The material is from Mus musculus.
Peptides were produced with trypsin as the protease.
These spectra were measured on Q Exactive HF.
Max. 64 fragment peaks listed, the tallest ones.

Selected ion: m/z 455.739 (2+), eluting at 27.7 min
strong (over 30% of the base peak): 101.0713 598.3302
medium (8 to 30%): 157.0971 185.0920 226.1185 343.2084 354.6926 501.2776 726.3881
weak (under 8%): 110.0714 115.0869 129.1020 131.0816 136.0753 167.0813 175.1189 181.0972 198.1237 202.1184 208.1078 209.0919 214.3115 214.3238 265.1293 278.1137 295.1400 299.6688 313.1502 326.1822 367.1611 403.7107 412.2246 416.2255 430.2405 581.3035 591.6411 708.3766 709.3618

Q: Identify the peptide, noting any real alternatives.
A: SPQPASPAR
Match probability: 99%

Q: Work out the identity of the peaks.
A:
  101.0713 imm Q
  157.0971 a2
  167.0813 b2-H2O
  175.1189 y1
  185.0920 b2
  198.1237 int. PQ-CO
  226.1185 int. PQ
  295.1400 b3-H2O
  299.6688 y6++
  313.1502 b3
  326.1822 y3-NH3
  343.2084 y3
  354.6926 y7-H2O++
  403.7107 y8-NH3++
  412.2246 y8++
  430.2405 y4
  501.2776 y5
  581.3035 y6-NH3
  598.3302 y6
  708.3766 y7-H2O
  709.3618 y7-NH3
  726.3881 y7

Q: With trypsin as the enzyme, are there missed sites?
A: No, none.

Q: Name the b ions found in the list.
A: b2 and b3.

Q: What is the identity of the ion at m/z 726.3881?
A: m/z 726.3881 corresponds to y7, i.e. the last 7 residues (QPASPAR), charge 1+.

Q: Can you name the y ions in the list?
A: y1, y3, y4, y5, y6, y7 and y8.